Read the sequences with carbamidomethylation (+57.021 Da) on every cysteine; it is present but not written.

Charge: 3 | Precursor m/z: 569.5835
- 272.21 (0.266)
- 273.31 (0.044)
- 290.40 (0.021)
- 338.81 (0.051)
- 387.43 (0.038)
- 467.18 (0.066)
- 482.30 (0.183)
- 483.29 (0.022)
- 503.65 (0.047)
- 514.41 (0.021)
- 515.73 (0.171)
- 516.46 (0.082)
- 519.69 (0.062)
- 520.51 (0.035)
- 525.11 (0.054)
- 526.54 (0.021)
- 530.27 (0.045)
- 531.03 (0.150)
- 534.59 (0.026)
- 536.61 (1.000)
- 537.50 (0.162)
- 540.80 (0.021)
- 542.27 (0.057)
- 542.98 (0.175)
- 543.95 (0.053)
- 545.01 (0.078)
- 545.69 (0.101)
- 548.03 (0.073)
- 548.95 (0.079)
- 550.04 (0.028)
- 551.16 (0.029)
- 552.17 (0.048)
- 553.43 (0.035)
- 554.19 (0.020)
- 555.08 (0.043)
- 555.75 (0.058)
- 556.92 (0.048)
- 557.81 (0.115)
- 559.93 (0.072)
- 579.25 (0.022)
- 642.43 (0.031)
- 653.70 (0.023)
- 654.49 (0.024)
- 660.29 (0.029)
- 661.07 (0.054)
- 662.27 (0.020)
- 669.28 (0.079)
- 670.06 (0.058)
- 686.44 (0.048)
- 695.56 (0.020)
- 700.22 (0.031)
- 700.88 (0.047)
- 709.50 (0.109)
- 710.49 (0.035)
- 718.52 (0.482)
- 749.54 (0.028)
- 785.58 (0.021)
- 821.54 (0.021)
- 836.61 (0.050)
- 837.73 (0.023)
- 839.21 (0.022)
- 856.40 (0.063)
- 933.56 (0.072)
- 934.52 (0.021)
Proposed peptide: HKM[Oxidation]S[Phospho]PPPSSFNEPR
ID confidence: 95%
Molecular formula: C70H108N21O25PS
Precursor error: +0.2 ppm
Intensity explained: 49%
Bond coverage: 5 of 13
Observed mass: 1705.729 Da
Order taken from the database: H1-P5, S9-E12, P13-R14
Explained peaks: y(2) = 272.21, b(7)-98(2+) = 387.43, b(4)-98 = 482.30, b(4)-98 M+1 = 483.29, y(9)(2+) = 515.73, prec-98(3+) = 536.61, b(10)-98(2+) = 548.03, b(12)-18(2+) = 709.50, b(12)(2+) = 718.52, y(6) = 749.54, y(7) = 836.61, y(7) M+1 = 837.73, y(8) = 933.56, y(8) M+1 = 934.52

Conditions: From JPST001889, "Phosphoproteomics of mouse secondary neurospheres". The material is from Mus musculus. The protease here was trypsin. Recorded on LTQ Orbitrap. Fragment masses are of low resolution, good to about 0.5 m/z.